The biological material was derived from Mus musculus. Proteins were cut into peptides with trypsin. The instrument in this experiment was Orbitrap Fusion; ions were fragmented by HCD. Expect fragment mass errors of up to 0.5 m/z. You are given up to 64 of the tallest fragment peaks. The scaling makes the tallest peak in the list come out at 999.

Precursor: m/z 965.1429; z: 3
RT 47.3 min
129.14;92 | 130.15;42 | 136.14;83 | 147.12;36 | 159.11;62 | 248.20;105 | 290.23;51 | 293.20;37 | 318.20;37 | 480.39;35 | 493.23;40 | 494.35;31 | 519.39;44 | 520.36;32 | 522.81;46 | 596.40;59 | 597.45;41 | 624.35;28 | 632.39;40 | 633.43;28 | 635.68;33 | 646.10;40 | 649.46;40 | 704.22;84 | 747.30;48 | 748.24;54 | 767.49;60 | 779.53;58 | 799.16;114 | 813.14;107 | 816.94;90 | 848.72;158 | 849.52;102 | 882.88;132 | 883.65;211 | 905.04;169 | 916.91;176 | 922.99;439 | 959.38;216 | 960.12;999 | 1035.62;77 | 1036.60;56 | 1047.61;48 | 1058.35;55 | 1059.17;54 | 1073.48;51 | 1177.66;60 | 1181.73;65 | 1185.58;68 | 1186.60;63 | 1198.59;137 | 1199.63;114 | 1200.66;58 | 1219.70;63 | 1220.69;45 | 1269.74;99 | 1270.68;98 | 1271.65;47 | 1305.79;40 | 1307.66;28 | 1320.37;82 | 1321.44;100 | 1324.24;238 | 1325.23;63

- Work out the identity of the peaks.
  * 147.12 = y1
* 248.20 = y2
* 519.39 = y4
* 632.39 = y5
* 779.53 = y6
* 1035.62 = y8
* 1198.59 = y9
* 1269.74 = y10
* 704.22 = y11^2+
* 318.20 = b2
* 480.39 = b7^2+
* 1185.58 = b9
* 813.14 = b13^2+
* 848.72 = b14^2+
* 882.88 = b21^3+
* 129.14 = y1-H2O
* 290.23 = a2
* 136.14 = imm(Y)
* 159.11 = imm(W)
* 1036.60 = y8 iso1
* 1186.60 = b9 iso1
* 1199.63 = y9 iso1
* 1270.68 = y10 iso1

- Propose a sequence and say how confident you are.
  MWENRQNLLSQSHAYQQFLRDTK
Est. probability: 0.99
Close rivals: none

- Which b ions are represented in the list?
  b2, b7, b9, b13, b14 and b21.